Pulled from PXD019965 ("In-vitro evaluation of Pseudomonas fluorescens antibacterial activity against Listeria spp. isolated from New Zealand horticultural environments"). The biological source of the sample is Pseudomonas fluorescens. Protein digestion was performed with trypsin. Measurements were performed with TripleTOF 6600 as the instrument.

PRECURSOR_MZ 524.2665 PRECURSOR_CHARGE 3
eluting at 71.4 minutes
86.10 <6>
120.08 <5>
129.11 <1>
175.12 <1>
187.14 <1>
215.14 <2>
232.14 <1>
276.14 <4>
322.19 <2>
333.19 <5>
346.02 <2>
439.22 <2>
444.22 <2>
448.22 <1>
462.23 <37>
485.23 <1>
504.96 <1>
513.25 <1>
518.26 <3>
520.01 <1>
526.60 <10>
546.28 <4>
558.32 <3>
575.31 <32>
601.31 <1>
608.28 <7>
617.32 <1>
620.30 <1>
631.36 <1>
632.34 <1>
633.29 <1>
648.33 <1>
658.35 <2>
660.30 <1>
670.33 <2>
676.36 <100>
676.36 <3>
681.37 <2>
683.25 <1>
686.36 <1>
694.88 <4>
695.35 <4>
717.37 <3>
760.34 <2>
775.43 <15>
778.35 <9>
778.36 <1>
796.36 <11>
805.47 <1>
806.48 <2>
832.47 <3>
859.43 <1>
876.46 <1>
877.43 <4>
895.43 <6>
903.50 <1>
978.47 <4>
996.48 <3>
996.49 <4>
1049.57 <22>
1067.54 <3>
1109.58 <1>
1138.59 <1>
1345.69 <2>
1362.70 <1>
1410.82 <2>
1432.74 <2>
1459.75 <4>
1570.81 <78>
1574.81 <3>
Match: FQFGQSTVTLETGR
Confidence: 99%
Formula: C69H107N19O23
Matched intensity: 37%
Cleavages seen: 11 of 13
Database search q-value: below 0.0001
Protein match: Polyribonucleotide nucleotidyltransferase (pnp, Q3KI80)
Position in protein: 8-21
Taxon: Pseudomonas fluorescens
Neutral mass: 1569.778 Da
Peak identities:
175.12 → y1+
232.14 → y2+
333.19 → y3+
462.23 → y4+
575.31 → y5+
676.36 → y6+
775.43 → y7+
876.46 → y8+
546.28 → y10++
648.33 → y12++
276.14 → b2+
608.28 → b5+
796.36 → b7+
895.43 → b8+
996.48 → b9+
1109.58 → b10+
444.22 → y4-H2O+
658.35 → y6-H2O+
778.35 → b7-H2O+
877.43 → b8-H2O+
978.47 → b9-H2O+
518.26 → prec-H2O+++
86.10 → immonium L/I
120.08 → immonium F